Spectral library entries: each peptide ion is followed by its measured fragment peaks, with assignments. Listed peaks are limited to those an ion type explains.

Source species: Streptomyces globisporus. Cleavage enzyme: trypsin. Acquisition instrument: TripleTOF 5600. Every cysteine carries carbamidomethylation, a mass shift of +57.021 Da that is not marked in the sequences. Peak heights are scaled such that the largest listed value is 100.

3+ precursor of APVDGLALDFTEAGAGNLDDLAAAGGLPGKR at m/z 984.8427
[2570.370, 21] y27
[2199.091, 12] y23-17
[1652.903, 16] y18
[1467.773, 12] y15
[1357.675, 16] b14
[1353.744, 22] y14
[1240.659, 14] y13
[1211.592, 21] b12-18
[1125.632, 28] y12
[1108.553, 27] y23^2+
[1082.548, 24] b11-18
[1010.603, 61] y11
[897.522, 100] y10
[852.457, 26] b9
[826.484, 47] y9
[755.458, 80] y8
[737.422, 19] b8
[684.417, 71] y7
[627.387, 19] y6
[624.335, 25] b7
[553.298, 55] b6
[525.301, 17] a6
[457.285, 57] y4
[440.259, 15] y4-17
[440.222, 12] b5
[383.194, 29] b4
[312.155, 39] internal PVD
[175.119, 37] y1
[169.098, 55] b2
[141.102, 47] a2
[86.095, 48] imm. L/I
Certainty: very high, 99%

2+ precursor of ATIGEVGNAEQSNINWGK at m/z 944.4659
[1416.677, 20] y13
[1317.617, 45] y12
[1260.601, 11] y11
[1146.560, 17] y10
[1075.514, 15] y9
[929.435, 14] y8-17
[818.413, 24] y7
[725.357, 10] b8-17
[553.306, 14] b6-18
[504.253, 29] y4
[472.236, 9] b5
[454.224, 11] b5-18
[390.209, 14] y3
[204.135, 82] y2
[173.090, 39] b2
[147.112, 10] y1
[145.095, 11] a2
[129.101, 22] y1-18
[86.096, 100] imm. L/I
Certainty: very high, 99%